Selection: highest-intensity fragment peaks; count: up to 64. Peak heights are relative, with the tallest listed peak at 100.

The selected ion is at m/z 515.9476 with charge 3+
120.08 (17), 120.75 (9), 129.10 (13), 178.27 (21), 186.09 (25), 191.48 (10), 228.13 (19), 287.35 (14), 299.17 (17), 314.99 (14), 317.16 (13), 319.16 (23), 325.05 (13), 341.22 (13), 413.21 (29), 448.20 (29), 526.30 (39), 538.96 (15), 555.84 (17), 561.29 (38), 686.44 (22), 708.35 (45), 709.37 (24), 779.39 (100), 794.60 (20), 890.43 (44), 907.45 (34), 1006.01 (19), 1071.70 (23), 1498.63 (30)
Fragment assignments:
y3 +GDK: 319.16
y4 +E: 448.20
y5 +L: 561.29
y6 +F: 708.35
y7 +A: 779.39
y8 +Q: 907.45
b2 +NA: 186.09
b3 +I: 299.17
b4 +N: 413.21
b5 +L: 526.30
y1-H2O: 129.10
y8-NH3: 890.43
IN internal: 228.13
INL internal: 341.22
immonium F: 120.08
Match: NAINLLQAFLEGDK (confident)
Mods: none
Calculated mass: 1544.8199 Da
Precursor mass error: +0.7 ppm
Share of listed intensity explained: 65%
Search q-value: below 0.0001
Order not fixed by the main ion series: N1-A2, G12-K14

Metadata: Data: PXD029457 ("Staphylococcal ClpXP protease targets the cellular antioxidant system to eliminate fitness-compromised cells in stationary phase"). Origin (species): Staphylococcus aureus. Protease: trypsin. MS used: Orbitrap Fusion Lumos.